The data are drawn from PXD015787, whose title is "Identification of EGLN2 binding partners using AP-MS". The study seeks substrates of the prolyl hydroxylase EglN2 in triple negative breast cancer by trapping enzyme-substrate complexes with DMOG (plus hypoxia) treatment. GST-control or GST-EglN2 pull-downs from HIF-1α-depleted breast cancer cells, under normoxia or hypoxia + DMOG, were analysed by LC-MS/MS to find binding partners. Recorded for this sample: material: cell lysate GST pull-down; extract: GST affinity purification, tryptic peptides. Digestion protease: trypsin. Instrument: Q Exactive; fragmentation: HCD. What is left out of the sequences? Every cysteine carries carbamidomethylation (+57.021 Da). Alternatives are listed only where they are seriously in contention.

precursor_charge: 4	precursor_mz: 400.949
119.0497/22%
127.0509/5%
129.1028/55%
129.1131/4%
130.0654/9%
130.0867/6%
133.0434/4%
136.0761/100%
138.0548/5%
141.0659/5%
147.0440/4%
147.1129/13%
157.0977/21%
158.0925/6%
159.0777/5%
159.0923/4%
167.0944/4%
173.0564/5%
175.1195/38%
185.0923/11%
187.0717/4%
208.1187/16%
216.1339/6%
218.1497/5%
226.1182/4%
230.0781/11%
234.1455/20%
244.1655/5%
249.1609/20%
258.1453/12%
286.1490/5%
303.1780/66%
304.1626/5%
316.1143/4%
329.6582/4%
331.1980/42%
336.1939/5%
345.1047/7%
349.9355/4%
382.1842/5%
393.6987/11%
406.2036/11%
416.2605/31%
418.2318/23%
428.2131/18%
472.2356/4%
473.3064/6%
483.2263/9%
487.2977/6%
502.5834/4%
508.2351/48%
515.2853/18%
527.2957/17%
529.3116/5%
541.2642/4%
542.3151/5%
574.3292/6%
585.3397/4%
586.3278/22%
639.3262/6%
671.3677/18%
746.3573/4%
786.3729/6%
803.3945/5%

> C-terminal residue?
K, that is, lysine.

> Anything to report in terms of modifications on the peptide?
No, none to report.

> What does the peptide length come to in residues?
Its length is 15 residues.

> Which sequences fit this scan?
RKWAEDGGDAPSPSK [firm]

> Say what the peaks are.
129.10 y1-H2O, 129.11 a1, 130.09 y1-NH3, 147.11 y1, 157.10 y3-H2O++, 159.09 imm. W, 216.13 y2-H2O, 230.08 int DGG, 234.15 y2, 258.15 y5++, 316.11 int AED, 331.20 y3, 345.10 int DGGD, 393.70 b6++, 418.23 y4, 508.24 b9++, 515.29 y5, 542.32 b4, 586.33 y6, 671.37 b5

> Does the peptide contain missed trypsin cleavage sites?
The count is 2, after R1 and K2.

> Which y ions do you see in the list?
y1, y2, y3, y4, y5 and y6.

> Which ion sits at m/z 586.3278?
The peak at m/z 586.3278 is the ion y6, which here means the last 6 residues (APSPSK), charge 1+.

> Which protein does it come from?
Prolyl hydroxylase EGLN2 (EGLN2, Q96KS0), residues 119 to 133.